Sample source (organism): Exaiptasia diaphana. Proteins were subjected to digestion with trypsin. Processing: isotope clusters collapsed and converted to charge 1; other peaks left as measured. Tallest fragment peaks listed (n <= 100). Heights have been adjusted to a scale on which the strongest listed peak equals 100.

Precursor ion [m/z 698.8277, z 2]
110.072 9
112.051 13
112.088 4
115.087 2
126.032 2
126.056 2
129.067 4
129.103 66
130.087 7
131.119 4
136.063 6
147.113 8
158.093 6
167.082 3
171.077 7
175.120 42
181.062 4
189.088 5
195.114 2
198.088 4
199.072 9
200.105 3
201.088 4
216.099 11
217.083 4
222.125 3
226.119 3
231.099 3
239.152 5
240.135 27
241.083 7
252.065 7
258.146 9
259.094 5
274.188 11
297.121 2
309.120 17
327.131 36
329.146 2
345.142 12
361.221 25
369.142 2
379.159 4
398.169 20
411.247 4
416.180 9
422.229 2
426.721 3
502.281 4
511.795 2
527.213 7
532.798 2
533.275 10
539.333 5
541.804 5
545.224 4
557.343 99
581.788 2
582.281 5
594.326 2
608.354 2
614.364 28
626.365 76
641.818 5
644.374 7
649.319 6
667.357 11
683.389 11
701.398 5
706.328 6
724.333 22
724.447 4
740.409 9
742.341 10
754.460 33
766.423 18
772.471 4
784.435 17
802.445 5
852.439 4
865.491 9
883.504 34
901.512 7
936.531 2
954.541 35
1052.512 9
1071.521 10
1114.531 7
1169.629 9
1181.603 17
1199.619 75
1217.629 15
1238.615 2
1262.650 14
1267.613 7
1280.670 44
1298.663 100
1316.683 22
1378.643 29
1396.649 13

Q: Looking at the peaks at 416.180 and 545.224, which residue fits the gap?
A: The gap equals 129.044 and corresponds to glutamate (E), which has a residue mass of 129.043.

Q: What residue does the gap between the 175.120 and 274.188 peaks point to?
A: The residue matching the gap of 99.068 is valine (V), residue mass 99.068.

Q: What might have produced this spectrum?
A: {"ESQAEKS(ph)PVSVR": 0.99}

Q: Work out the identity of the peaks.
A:
- y1, 175.120
- y2, 274.188
- y3, 361.221
- y5, 557.343
- y7, 852.439
- y7++, 426.721
- y9, 1052.512
- y11, 1267.613
- b2, 217.083
- b3, 345.142
- b4, 416.180
- b5, 545.224
- y1-NH3, 158.093
- y5-H2O, 539.333
- y6-H3PO4, 626.365
- y6-H2O, 706.328
- y7-H3PO4, 754.460
- y8-H3PO4, 883.504
- y9-H3PO4, 954.541
- y10-H3PO4++, 541.804
- y10-H2O++, 581.788
- y10-NH3++, 582.281
- y11-H3PO4, 1169.629
- b2-H2O, 199.072
- b3-H2O, 327.131
- b4-H2O, 398.169
- b5-H2O, 527.213
- b7-H3PO4, 742.341
- a2, 189.088
- precursor, 1396.649
- int(SQ-H2O), 198.088
- int(QA), 200.105
- int(AE), 201.088
- int(SQ), 216.099
- int(EK-H2O), 240.135
- int(EK), 258.146
- int(QAE), 329.146
- imm(R-NH3), 112.088